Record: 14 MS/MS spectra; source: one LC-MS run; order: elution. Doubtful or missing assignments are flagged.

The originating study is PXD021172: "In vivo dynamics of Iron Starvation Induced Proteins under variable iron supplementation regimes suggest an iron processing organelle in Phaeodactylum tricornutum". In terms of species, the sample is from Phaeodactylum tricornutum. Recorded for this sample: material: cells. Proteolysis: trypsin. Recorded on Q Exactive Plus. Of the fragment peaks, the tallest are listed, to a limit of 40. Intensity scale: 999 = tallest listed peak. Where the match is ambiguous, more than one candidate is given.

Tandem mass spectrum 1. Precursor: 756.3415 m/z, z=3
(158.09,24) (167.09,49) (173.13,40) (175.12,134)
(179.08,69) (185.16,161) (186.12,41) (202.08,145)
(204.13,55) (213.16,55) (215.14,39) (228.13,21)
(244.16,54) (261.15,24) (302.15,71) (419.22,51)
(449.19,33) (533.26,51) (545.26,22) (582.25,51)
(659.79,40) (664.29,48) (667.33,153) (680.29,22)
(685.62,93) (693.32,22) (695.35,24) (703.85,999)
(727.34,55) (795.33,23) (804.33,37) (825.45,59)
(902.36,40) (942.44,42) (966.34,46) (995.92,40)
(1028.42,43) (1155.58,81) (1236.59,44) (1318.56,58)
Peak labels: y2 = 204.13, y3 = 261.15, y5 = 419.22, y6 = 533.26, y7 = 727.34, y9 = 942.44, y10++ = 545.26, y13 = 1318.56, y13++ = 659.79, y19+++ = 685.62, b2 = 213.16, y2-H2O = 186.12, y15-NH3++ = 795.33, a2 = 185.16, internal PGF = 302.15
Proposed peptide: VIPGFM[+15.9949]C[+57.0215]QGGDFTNH[+57.0215]NGTGGK
Conf.: 0.20
Other candidates: VIP[+15.9949]GFMC[+57.0215]QGGDFTNH[+57.0215]NGTGGK [0.20]

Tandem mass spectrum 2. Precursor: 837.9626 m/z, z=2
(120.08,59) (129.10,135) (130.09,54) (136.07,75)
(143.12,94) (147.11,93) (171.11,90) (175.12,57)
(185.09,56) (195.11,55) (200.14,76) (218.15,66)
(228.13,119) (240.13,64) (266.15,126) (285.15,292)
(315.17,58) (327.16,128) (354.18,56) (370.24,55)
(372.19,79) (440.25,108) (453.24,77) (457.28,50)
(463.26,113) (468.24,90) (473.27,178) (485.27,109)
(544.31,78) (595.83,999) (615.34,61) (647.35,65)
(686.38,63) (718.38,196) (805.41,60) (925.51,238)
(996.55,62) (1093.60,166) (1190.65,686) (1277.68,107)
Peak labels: y1 = 147.11, y2 = 218.15, y5 = 473.27, y6 = 544.31, y7 = 615.34, y8 = 686.38, y11 = 925.51, y11++ = 463.26, y12 = 996.55, y13 = 1093.60, y14 = 1190.65, y14++ = 595.83, y15 = 1277.68, b2 = 171.11, b3 = 285.15, b5 = 485.27, y1-H2O = 129.10, y1-NH3 = 130.09, y2-H2O = 200.14, b5-NH3 = 468.24, a2 = 143.12, a5 = 457.28, internal SP = 185.09, internal PP = 195.11, internal LN = 228.13, internal APA = 240.13, internal PPA = 266.15, internal NLS = 315.17, internal AAAP[+15.9949] = 327.16, internal PAAAAA = 453.24
Proposed peptide: GLNLSPPAPAAAAAP[+15.9949]AAAK
Conf.: 0.70
Other candidates: none in contention

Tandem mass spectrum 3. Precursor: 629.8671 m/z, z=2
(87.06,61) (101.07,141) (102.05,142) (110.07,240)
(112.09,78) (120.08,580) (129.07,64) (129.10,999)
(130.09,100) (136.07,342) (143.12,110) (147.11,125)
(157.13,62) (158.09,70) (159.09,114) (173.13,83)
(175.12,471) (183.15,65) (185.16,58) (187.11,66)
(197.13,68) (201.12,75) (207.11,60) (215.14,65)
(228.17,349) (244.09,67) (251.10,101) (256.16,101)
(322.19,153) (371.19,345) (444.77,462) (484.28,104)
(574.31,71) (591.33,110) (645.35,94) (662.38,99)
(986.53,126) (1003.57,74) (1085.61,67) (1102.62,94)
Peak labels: y1 = 175.12, y4 = 591.33, y5 = 662.38, y7++ = 444.77, y8 = 1003.57, y9 = 1102.62, b2 = 256.16, b3 = 371.19, b4 = 484.28, y1-NH3 = 158.09, y4-NH3 = 574.31, y5-NH3 = 645.35, y8-NH3 = 986.53, y9-NH3 = 1085.61, a1 = 129.10, a2 = 228.17, Imm-R-NH3 = 112.09, Imm-Y = 136.07
Proposed peptide: [+57.0215]-VVDLLAPYRR
Conf.: 0.85
Other candidates: none in contention

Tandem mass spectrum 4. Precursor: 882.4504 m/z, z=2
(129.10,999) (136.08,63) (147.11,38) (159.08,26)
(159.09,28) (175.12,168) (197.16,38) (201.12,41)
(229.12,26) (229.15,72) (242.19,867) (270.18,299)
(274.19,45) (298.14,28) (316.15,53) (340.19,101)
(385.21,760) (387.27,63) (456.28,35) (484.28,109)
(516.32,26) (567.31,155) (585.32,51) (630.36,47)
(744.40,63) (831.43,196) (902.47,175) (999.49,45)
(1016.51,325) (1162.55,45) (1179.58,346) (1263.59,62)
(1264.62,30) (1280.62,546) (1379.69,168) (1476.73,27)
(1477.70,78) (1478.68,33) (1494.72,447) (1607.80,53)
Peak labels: y1 = 175.12, y2 = 274.19, y3 = 387.27, y4 = 516.32, y5 = 630.36, y6 = 744.40, y7 = 831.43, y8 = 902.47, y9 = 1016.51, y10 = 1179.58, y11 = 1280.62, y12 = 1379.69, y13 = 1494.72, y14 = 1607.80, b2 = 270.18, b3 = 385.21, b4 = 484.28, b5 = 585.32, y9-NH3 = 999.49, y10-NH3 = 1162.55, y11-NH3 = 1263.59, y13-NH3 = 1477.70, b5-H2O = 567.31, a1 = 129.10, a2 = 242.19, a4 = 456.28, internal AS = 159.08, internal VT = 201.12, internal LD = 229.12, internal DVT-H2O = 298.14, internal DVT = 316.15, Imm-Y = 136.08
Proposed peptide: [+57.0215]-VLDVTYNASNNELVR
Conf.: 0.75
Other candidates: none in contention

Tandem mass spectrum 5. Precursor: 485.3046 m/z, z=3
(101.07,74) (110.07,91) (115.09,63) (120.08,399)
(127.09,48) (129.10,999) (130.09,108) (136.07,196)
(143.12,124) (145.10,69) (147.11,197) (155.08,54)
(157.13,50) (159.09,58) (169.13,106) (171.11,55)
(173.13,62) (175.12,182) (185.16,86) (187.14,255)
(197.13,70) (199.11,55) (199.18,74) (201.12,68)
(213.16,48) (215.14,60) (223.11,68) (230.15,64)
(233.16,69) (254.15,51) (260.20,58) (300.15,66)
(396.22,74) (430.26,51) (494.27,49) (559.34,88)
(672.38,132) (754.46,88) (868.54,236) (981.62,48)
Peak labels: y1 = 147.11, y2 = 260.20, y3++ = 187.14, y5 = 559.34, y8 = 868.54, y9 = 981.62, y1-NH3 = 130.09, y7-NH3 = 754.46, a1 = 129.10, internal GL-CO = 143.12, internal PV-CO = 169.13, internal GL = 171.11, internal VI-CO = 185.16, internal PV = 197.13, internal VI = 213.16, internal TK = 230.15, internal IEG = 300.15
Proposed peptide: [+57.0215]-VSTKLPVIEGLLK
Conf.: 0.70
Other candidates: none in contention

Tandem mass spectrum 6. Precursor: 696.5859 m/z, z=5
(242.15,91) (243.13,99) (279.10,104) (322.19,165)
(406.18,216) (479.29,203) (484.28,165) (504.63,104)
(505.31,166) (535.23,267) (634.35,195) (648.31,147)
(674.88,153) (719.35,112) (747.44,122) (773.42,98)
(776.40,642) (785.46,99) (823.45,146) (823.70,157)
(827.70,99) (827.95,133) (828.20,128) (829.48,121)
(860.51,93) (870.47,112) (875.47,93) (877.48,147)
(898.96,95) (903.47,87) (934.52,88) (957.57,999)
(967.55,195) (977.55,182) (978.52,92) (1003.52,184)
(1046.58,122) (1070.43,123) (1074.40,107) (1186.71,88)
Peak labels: y4 = 505.31, y5 = 634.35, y6 = 747.44, y8 = 957.57, y8++ = 479.29, y10 = 1186.71, y13+++ = 504.63, y16++ = 877.48, y18++ = 977.55
Proposed peptide: AVEADYGKIDILVHSLANGPEVTKPLLETTRK picked at isotope +1
Conf.: 0.90
Other candidates: none in contention

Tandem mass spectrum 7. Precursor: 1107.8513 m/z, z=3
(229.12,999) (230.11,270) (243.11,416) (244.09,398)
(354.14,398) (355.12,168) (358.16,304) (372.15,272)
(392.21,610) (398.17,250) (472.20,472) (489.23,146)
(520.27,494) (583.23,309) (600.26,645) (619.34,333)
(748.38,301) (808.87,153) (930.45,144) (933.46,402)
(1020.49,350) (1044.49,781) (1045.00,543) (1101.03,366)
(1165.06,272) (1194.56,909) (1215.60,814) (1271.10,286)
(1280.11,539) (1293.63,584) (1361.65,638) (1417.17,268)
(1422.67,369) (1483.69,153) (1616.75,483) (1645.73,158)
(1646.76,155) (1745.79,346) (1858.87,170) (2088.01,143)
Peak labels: y4 = 392.21, y5 = 520.27, y6 = 619.34, y7 = 748.38, y9 = 933.46, y10 = 1020.49, y12 = 1194.56, y13 = 1293.63, y14 = 1422.67, y15 = 1616.75, y15++ = 808.87, y16 = 1745.79, y17 = 1858.87, y19 = 2088.01, y19++ = 1044.49, y20++ = 1101.03, y21++ = 1165.06, y22++ = 1215.60, y23++ = 1280.11, y24++ = 1361.65, b2 = 229.12, b3 = 358.16, b4 = 472.20, b5 = 600.26, y23-H2O++ = 1271.10, y25-NH3++ = 1417.17, b5-NH3 = 583.23, internal TQ = 230.11, internal NQ = 243.11, internal EN = 244.09, internal ENQ-H2O = 354.14, internal ENQ = 372.15
Proposed peptide: DIENQYETQITQIEH[+57.0215]EVSSSGQEVQSSAK
Conf.: 0.70
Other candidates: none in contention

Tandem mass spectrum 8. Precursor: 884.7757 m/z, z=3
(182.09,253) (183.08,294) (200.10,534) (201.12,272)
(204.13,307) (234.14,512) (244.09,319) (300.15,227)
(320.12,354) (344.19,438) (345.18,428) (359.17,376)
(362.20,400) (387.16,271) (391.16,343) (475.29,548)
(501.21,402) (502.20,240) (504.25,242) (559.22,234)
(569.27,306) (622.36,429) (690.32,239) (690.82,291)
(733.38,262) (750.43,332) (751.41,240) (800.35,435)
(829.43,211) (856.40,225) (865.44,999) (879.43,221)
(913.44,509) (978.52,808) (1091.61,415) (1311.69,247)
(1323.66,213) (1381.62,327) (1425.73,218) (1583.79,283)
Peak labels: y2 = 234.14, y3 = 362.20, y4 = 475.29, y5 = 622.36, y7 = 865.44, y8 = 978.52, y9 = 1091.61, y11 = 1311.69, y12 = 1425.73, y14 = 1583.79, b2 = 200.10, y3-H2O = 344.19, y3-NH3 = 345.18, y6-NH3 = 733.38, b2-H2O = 182.09, b2-NH3 = 183.08, b4-NH3 = 387.16, b5-H2O = 501.21, b6-NH3 = 559.22, b8-H2O = 800.35, b9-H2O = 913.44, b11-H2O++ = 569.27, b14-H2O++ = 690.32, b14-NH3++ = 690.82, internal DQ = 244.09, internal GIE = 300.15, internal GFD = 320.12, internal DQF = 391.16, internal IDQF = 504.25
Proposed peptide: QAGFDGIEIHSANGYLIDQFLQSK picked at isotope +1
Conf.: 0.99
Other candidates: none in contention

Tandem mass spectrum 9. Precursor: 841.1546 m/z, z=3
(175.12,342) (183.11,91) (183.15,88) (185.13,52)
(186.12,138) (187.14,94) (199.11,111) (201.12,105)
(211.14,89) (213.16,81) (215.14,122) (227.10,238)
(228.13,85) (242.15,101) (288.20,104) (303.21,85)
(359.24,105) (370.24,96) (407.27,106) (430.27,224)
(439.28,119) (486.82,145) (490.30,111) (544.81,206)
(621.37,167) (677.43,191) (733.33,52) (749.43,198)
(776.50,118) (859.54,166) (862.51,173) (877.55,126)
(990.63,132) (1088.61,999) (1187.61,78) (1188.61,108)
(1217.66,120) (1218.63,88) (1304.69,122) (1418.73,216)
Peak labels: y1 = 175.12, y2 = 288.20, y3 = 359.24, y5 = 621.37, y6 = 749.43, y7 = 862.51, y9 = 1088.61, y9++ = 544.81, y10 = 1217.66, y11 = 1304.69, y12 = 1418.73, b1 = 186.12, b3 = 370.24, b6 = 677.43, b7 = 776.50, b8 = 877.55, b8++ = 439.28, b9 = 990.63, b8-H2O = 859.54, b8-H2O++ = 430.27, b9-H2O++ = 486.82, internal VT-H2O = 183.11, internal PL-CO = 183.15, internal LA = 185.13, internal TL-CO = 187.14, internal EP-CO = 199.11, internal VT = 201.12, internal PL = 211.14, internal LV = 213.16, internal TL = 215.14, internal EP = 227.10, internal LN = 228.13, internal IQ = 242.15, internal PPLV = 407.27
Proposed peptide: [+57.0215]-KLAPPLVTLLNSEPEIQYVALR
Conf.: 0.90
Other candidates: none in contention

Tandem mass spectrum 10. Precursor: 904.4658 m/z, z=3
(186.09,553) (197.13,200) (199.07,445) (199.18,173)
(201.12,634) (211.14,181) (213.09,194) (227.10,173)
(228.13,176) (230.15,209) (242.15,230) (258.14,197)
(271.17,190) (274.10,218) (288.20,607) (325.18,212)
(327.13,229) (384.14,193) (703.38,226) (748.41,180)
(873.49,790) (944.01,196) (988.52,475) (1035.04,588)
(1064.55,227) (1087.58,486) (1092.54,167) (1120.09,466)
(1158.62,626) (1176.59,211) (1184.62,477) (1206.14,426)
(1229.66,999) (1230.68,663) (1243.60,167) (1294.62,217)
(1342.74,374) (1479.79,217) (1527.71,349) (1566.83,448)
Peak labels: y5 = 703.38, y7 = 873.49, y8 = 988.52, y9 = 1087.58, y10 = 1158.62, y11 = 1229.66, y12 = 1342.74, y13 = 1479.79, y14 = 1566.83, y19++ = 1035.04, y21++ = 1120.09, b4-H2O = 327.13, b5-H2O = 384.14, internal NA = 186.09, internal LS = 201.12, internal GLG = 228.13, internal AGL = 242.15, internal SEG = 274.10
Proposed peptide: GASEGAGLGNAFLSHIAAVDGIYH[+15.9949]LVR
Conf.: 0.35
Other candidates: none in contention

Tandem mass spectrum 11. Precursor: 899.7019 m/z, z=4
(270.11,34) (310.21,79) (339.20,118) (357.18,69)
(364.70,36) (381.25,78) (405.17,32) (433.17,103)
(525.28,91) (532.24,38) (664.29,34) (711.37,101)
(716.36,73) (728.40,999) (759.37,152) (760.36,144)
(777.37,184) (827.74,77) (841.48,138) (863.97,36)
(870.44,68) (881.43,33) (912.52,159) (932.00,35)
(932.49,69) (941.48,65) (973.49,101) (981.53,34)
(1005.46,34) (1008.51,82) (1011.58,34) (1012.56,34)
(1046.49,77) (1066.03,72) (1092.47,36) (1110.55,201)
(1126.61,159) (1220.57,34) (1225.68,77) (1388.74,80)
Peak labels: y7 = 728.40, y7++ = 364.70, y8 = 841.48, y9 = 912.52, y10 = 1011.58, y11 = 1126.61, y12 = 1225.68, y13 = 1388.74, y16++ = 863.97, y19++ = 1008.51, y20++ = 1066.03, b6 = 664.29, b7 = 777.37, b9 = 973.49, y7-NH3 = 711.37, b3-H2O = 270.11, b4-H2O = 433.17, b5-H2O = 532.24, b7-H2O = 759.37, b7-NH3 = 760.36, internal IPV = 310.21, internal PLQ = 339.20, internal PVIA = 381.25, internal PANNK = 525.28, internal PLQYVD = 716.36
Proposed peptide: EASYVNIPVIAFC[+57.0215]DSDSPLQYVDVAIPANNKGK picked at isotope +1
Conf.: 0.90
Other candidates: none in contention

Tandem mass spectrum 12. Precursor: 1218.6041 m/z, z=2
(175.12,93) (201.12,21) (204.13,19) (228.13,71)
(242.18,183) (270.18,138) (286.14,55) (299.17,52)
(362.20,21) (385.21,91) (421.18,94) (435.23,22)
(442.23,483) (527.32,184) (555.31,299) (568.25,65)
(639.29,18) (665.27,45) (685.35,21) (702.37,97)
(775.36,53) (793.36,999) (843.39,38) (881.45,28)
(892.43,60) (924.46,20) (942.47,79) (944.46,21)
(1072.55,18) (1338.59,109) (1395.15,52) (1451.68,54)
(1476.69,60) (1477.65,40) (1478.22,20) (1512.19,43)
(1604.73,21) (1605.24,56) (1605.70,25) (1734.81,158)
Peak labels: y2 = 204.13, y4 = 421.18, y5 = 568.25, y6 = 639.29, y8 = 793.36, y9 = 892.43, y14 = 1338.59, y15 = 1451.68, y18 = 1734.81, b2 = 270.18, b3 = 385.21, b4 = 442.23, b5 = 555.31, b6 = 702.37, a2 = 242.18, a5 = 527.32, internal LGG = 228.13, internal IDG = 286.14
Proposed peptide: [+57.0215]-VIDGLFPSVLGGTC[+57.0215]AVPGAFGC[+57.0215]GK
Conf.: 0.75
Other candidates: none in contention

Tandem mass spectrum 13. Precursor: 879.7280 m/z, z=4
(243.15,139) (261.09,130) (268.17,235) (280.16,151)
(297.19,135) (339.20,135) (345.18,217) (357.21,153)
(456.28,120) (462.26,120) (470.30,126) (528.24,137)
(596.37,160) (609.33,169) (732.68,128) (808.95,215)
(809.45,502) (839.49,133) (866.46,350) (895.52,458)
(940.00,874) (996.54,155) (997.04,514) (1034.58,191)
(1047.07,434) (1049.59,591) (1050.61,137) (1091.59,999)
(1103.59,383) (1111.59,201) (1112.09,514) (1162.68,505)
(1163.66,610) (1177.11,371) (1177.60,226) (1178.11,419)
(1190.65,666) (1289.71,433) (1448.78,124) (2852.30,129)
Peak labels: y4 = 462.26, y5 = 609.33, y14++ = 808.95, y15++ = 866.46, y16++ = 940.00, y17++ = 996.54, y18++ = 1047.07, y19++ = 1111.59, b3 = 297.19, b6 = 596.37, b9 = 895.52, b11 = 1049.59, b12 = 1162.68, b22++ = 1177.11, y3-H2O = 345.18, b3-NH3 = 280.16, internal ME = 261.09, internal LGP = 268.17, internal PGIME = 528.24, y14++ isotope = 809.45, y17++ isotope = 997.04, y19++ isotope = 1112.09
Proposed peptide: KAPLSVELGPGIMETIFDGIQRPLETIFVESK picked at isotope +1
Conf.: 0.90
Other candidates: none in contention

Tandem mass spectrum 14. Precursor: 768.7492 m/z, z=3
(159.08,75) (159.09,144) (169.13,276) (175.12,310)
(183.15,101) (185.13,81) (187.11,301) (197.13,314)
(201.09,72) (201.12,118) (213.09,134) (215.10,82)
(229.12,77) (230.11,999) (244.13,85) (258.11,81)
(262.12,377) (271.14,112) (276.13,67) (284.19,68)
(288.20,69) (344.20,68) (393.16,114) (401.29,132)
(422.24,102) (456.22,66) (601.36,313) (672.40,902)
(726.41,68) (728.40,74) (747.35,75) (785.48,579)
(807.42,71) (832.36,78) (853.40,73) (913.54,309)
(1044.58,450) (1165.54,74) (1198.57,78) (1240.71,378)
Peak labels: y1 = 175.12, y2 = 288.20, y3 = 401.29, y5 = 601.36, y6 = 672.40, y7 = 785.48, y8 = 913.54, y9 = 1044.58, y11 = 1240.71, b2 = 262.12, b3 = 393.16, b9-NH3 = 832.36, internal GT = 159.08, internal PV-CO = 169.13, internal LA = 185.13, internal PV = 197.13, internal AE = 201.09, internal PVMQ = 456.22
Proposed peptide: FNMLAGGTGITPVMQIAAEILR picked at isotope +1
Conf.: 0.99
Other candidates: none in contention